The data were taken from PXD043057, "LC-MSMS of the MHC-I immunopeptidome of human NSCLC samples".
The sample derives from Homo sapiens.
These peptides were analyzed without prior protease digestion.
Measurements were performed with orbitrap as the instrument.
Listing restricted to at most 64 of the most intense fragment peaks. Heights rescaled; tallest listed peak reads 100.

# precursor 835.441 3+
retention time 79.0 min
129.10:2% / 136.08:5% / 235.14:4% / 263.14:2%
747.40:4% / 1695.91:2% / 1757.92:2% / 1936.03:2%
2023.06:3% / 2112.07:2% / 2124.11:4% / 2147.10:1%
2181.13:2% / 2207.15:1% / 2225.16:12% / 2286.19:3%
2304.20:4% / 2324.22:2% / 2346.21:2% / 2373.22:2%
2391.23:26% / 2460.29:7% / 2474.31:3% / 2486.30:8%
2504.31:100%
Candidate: YVTTSTRTYSLGSALRPSTSRSL (0.60)
Measured neutral mass: 2503.301 Da
Annotation:
129.10:2% <unassigned> / 136.08:5% <imm Y> / 235.14:4% <a2> / 263.14:2% <b2>
747.40:4% <y7> / 1695.91:2% <y16> / 1757.92:2% <b16> / 1936.03:2% <y18-NH3>
2023.06:3% <y19-NH3> / 2112.07:2% <b20-H2O> / 2124.11:4% <y20-NH3> / 2147.10:1% <unassigned>
2181.13:2% <unassigned> / 2207.15:1% <unassigned> / 2225.16:12% <y21-NH3> / 2286.19:3% <b21>
2304.20:4% <unassigned> / 2324.22:2% <y22-NH3> / 2346.21:2% <unassigned> / 2373.22:2% <b22>
2391.23:26% <unassigned> / 2460.29:7% <unassigned> / 2474.31:3% <unassigned> / 2486.30:8% <unassigned>
2504.31:100% <parent>